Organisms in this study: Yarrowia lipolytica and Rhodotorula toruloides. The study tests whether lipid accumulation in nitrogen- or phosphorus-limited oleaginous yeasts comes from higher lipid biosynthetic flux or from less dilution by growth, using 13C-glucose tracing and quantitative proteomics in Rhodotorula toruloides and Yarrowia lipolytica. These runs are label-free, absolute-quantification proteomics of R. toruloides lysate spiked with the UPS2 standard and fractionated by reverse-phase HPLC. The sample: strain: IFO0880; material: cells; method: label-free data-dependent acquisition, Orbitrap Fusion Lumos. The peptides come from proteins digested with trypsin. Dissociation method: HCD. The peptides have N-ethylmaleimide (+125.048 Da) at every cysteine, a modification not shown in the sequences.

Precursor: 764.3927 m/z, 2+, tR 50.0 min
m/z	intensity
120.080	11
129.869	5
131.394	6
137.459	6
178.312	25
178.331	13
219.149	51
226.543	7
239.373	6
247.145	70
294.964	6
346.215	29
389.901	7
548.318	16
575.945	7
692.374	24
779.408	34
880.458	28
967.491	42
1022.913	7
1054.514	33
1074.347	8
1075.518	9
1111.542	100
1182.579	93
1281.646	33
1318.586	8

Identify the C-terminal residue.
Arginine, R.

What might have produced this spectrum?
VFVAGSSTSGSPYLR
Estimated confidence: firm, 99%

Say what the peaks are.
y4+ at 548.318, y6+ at 692.374, y7+ at 779.408, y8+ at 880.458, y9+ at 967.491, y10+ at 1054.514, y11+ at 1111.542, y12+ at 1182.579, y13+ at 1281.646, b2+ at 247.145, b3+ at 346.215, a2+ at 219.149, immonium F at 120.080

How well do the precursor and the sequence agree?
The calculated value is m/z 764.3937, and the resulting error is -1.3 ppm.

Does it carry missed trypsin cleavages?
No missed cleavages.

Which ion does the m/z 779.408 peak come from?
For m/z 779.408, the assignment is y7+: the last 7 residues (SGSPYLR), charge 1+.